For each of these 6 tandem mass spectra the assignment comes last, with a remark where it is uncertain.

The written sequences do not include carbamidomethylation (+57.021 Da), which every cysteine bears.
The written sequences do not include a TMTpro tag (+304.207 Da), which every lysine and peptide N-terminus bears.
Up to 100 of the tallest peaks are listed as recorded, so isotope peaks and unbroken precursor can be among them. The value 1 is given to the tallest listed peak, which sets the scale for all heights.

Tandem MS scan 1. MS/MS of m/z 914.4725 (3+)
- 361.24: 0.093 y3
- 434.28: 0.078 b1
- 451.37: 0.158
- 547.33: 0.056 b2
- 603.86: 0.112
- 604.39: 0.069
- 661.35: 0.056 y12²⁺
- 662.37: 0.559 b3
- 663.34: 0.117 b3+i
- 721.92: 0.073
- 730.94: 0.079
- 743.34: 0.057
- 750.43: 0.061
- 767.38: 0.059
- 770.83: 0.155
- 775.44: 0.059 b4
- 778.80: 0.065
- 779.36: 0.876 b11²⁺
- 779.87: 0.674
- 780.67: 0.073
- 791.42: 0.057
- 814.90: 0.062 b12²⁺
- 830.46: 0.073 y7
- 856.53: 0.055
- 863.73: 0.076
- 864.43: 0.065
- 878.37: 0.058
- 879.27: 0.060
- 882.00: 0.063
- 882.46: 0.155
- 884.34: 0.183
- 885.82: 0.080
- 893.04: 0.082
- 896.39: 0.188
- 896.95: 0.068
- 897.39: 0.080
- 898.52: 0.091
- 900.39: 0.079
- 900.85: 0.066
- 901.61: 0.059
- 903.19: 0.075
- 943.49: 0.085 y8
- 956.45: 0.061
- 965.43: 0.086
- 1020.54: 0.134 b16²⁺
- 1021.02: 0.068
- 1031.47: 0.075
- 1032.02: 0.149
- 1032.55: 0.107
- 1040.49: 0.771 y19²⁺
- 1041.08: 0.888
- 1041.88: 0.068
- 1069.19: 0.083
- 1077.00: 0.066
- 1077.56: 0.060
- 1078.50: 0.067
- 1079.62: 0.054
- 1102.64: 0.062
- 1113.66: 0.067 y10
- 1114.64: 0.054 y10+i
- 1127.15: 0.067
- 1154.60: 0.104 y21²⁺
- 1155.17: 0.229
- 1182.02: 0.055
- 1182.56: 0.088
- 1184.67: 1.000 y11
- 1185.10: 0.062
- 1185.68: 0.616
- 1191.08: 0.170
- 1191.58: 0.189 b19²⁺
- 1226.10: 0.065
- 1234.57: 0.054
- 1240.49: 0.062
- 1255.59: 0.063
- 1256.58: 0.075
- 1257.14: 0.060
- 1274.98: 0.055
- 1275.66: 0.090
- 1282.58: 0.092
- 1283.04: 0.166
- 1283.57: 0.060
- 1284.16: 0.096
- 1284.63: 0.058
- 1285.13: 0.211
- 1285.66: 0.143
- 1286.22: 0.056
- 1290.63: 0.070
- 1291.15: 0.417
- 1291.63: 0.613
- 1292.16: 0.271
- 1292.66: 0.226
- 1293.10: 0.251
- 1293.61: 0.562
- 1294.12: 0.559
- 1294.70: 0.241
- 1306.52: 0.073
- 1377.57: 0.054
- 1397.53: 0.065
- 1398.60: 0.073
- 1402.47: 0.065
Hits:
1. ELDLSNNCLGDAGILQLVESVR + a sodium ion in place of a proton (+21.982 Da) (site open): low

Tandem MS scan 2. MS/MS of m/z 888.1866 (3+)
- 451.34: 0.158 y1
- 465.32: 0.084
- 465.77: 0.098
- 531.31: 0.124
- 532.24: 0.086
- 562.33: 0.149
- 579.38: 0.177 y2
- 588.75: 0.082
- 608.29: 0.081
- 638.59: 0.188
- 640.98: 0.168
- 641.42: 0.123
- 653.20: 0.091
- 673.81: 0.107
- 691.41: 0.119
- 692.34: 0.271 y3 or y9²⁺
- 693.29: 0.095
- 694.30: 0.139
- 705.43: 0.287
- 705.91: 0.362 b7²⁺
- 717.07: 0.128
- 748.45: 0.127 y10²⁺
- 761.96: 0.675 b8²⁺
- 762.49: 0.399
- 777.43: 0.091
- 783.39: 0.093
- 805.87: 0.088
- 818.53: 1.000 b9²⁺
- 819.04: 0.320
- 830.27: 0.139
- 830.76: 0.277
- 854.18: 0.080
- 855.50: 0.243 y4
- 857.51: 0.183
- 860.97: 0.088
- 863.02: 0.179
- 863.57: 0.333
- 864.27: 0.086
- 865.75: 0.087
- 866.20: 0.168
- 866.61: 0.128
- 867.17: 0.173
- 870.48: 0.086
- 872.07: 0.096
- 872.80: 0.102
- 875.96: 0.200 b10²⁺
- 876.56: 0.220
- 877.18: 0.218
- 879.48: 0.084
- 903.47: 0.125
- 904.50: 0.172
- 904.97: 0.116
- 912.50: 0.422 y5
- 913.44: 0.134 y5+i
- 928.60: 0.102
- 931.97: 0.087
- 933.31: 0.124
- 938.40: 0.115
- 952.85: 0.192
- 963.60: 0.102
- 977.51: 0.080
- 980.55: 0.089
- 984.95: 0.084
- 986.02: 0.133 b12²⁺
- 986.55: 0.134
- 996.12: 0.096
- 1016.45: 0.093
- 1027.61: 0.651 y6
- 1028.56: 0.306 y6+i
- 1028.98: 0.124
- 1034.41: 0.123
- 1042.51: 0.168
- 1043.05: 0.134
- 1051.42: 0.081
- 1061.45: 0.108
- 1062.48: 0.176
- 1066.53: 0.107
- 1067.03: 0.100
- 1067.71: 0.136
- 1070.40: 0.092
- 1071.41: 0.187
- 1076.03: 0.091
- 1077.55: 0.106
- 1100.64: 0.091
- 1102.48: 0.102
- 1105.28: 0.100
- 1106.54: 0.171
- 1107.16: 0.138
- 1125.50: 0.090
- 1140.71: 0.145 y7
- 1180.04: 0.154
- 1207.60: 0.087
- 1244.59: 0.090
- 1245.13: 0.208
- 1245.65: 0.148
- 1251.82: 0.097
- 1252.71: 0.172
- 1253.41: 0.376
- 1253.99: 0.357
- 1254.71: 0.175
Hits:
1. TKEEALELIN[Deamidated]GYIQK: high

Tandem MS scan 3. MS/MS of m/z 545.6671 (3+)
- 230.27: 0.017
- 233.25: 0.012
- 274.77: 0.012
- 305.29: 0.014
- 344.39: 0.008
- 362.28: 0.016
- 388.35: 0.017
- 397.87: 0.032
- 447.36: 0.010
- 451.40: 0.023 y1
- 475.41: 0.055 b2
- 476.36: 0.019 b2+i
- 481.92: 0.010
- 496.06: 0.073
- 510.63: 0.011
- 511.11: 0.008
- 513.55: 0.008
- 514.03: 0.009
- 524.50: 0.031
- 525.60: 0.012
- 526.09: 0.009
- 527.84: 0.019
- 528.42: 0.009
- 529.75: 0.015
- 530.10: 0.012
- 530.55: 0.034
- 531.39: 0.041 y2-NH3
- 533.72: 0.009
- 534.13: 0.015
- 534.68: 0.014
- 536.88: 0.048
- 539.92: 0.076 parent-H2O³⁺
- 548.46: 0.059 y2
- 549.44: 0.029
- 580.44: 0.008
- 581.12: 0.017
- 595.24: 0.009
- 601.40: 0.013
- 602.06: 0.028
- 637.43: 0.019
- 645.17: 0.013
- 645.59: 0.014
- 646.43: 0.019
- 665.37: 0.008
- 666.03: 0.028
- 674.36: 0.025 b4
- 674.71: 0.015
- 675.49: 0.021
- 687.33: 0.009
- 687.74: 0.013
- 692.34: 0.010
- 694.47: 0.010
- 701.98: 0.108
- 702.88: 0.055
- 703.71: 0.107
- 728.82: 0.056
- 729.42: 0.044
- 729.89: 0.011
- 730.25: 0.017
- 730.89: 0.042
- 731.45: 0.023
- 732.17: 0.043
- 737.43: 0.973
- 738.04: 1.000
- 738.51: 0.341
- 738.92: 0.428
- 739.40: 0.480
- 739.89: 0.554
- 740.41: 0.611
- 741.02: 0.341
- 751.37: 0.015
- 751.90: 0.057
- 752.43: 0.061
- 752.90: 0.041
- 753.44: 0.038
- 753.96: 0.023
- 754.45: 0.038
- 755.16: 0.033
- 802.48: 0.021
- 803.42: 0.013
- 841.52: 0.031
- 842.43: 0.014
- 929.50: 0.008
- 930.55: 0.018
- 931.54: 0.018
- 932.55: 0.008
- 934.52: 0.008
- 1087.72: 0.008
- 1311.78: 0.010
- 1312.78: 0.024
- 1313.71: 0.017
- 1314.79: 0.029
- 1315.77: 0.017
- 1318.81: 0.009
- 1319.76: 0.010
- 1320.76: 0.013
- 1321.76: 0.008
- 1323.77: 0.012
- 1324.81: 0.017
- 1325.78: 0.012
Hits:
1. GLAQQ[Deamidated]QRPK: very low
2. GLAQQQ[Deamidated]RPK: very low
3. GLAQ[Deamidated]QQRPK: very low

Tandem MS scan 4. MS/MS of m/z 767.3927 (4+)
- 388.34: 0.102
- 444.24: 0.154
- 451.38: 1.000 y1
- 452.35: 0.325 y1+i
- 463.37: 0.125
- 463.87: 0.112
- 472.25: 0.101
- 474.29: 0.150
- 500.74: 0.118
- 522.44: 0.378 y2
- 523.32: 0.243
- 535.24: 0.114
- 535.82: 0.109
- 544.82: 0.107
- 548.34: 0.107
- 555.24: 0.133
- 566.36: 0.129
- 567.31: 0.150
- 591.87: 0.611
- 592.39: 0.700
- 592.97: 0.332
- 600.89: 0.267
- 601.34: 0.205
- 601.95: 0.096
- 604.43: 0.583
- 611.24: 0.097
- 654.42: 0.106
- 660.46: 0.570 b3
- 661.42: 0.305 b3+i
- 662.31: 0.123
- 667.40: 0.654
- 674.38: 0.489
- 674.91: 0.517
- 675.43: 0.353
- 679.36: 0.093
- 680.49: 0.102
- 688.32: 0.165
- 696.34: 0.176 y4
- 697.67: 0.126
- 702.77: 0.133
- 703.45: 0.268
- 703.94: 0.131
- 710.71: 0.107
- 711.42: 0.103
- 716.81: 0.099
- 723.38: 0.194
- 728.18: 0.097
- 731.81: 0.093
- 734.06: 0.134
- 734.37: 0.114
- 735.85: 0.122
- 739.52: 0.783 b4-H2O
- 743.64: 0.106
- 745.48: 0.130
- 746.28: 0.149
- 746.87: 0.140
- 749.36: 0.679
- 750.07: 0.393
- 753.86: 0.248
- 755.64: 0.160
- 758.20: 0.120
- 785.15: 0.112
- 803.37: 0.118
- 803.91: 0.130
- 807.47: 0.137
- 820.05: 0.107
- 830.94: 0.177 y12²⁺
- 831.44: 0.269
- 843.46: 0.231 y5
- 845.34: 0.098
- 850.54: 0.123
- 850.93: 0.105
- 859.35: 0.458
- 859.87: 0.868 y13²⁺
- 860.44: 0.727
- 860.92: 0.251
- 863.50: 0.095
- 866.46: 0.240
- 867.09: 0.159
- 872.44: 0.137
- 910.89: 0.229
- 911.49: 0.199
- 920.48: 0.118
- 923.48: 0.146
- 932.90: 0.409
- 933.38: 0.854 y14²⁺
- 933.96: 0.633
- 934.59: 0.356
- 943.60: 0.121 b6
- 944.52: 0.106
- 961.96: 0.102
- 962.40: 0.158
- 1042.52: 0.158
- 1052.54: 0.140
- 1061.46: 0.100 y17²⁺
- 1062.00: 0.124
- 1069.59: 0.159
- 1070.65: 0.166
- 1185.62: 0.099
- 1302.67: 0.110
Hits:
1. LLEPSVGSLFGDDEDDDLFSSAK via the M+2 peak: fairly high

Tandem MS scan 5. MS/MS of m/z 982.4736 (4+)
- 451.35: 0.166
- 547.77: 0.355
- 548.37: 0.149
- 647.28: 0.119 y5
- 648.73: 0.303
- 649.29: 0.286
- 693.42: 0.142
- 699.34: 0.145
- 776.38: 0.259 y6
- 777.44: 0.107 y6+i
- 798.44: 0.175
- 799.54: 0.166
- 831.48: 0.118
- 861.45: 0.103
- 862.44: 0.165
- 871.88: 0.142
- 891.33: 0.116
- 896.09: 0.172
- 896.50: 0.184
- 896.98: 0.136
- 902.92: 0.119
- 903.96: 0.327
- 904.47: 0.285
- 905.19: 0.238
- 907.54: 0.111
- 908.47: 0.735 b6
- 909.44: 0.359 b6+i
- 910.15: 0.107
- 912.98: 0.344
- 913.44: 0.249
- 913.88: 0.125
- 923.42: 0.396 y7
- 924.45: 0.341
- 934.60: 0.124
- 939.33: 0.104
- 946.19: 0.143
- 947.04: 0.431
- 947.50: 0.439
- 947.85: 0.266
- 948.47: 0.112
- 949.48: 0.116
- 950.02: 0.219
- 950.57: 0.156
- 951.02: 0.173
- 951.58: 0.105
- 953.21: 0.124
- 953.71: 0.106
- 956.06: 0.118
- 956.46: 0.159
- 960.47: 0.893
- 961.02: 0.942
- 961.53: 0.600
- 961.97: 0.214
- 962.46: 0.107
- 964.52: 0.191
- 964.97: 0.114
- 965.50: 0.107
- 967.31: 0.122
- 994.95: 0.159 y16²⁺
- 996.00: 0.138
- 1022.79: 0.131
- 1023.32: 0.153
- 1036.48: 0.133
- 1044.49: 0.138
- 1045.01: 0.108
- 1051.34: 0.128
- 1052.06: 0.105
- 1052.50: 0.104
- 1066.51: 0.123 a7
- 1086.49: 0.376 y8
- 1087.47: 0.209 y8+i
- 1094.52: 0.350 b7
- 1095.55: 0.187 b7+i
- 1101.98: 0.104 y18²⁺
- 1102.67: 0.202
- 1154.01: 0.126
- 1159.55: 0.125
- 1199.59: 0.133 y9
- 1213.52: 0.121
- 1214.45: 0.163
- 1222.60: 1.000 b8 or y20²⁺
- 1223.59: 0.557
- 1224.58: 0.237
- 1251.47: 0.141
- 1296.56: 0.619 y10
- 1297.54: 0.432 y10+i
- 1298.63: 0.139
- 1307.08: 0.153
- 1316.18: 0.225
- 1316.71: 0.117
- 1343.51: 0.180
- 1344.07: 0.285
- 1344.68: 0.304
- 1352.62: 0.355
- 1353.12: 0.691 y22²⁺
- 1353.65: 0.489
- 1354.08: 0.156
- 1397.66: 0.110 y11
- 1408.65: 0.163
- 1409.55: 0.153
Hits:
1. ASPNSFWQPYIQTLPSEYDTPLYFEEDEVR via the M+1 peak: high

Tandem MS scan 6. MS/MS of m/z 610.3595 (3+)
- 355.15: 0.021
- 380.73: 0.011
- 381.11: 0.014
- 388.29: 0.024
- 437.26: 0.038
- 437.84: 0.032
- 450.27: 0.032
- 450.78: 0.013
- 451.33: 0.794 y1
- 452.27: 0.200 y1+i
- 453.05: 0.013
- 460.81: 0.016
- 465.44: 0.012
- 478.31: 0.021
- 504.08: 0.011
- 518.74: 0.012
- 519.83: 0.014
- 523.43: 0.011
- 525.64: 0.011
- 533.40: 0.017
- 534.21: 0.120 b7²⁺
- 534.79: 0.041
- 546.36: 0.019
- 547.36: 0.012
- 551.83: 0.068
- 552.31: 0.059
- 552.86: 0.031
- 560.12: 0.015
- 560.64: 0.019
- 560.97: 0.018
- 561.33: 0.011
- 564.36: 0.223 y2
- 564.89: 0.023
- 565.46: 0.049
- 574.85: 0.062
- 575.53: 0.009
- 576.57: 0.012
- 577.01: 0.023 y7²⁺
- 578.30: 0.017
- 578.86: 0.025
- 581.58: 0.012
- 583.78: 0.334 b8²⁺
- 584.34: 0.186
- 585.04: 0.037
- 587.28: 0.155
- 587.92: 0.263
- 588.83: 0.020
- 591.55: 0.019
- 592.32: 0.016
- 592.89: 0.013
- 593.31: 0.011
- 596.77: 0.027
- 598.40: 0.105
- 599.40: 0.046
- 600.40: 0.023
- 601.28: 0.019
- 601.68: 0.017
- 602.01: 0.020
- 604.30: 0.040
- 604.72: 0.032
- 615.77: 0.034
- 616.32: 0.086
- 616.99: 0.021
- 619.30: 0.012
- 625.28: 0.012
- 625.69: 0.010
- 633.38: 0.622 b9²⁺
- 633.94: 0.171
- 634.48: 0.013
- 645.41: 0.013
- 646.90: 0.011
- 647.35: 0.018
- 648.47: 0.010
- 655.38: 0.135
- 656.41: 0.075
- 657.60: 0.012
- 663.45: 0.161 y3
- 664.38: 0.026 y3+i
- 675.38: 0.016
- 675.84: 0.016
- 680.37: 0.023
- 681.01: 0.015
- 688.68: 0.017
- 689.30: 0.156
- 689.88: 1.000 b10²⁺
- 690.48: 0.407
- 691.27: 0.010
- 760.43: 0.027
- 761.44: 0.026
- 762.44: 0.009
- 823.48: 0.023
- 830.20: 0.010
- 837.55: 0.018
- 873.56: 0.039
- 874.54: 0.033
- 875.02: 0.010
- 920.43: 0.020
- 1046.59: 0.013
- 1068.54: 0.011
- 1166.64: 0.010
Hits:
1. TAAENEFVVLK: fairly high

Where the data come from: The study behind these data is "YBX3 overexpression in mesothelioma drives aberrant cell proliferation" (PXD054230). Sample species: Homo sapiens. The study examines changes in RNA-binding proteins in malignant pleural mesothelioma using orthogonal organic phase separation (OOPS). Interfaces (RNA-bound proteins) and inputs (total proteome) of three patient-derived mesothelioma cell lines and healthy primary control cells grown under standard conditions were TMT-multiplexed and analysed, with each deposited result covering all cell lines. OOPS (AGPC phase partition) interfaces and inputs solubilised in RapiGest, reduced, alkylated, trypsin digested, TMTpro labelled, high-pH reverse-phase fractionated; nano-LC C18 on Orbitrap Eclipse, DDA with TMT MS2/MS3. Conditions of this sample: material: cultured cells; mixed conditions: mesothelioma patient-derived cell lines 7T, 8T, 13T and healthy primary control cells. The sample was digested using trypsin. The data were collected using CID fragmentation. Fragment m/z values are accurate only to about 0.5.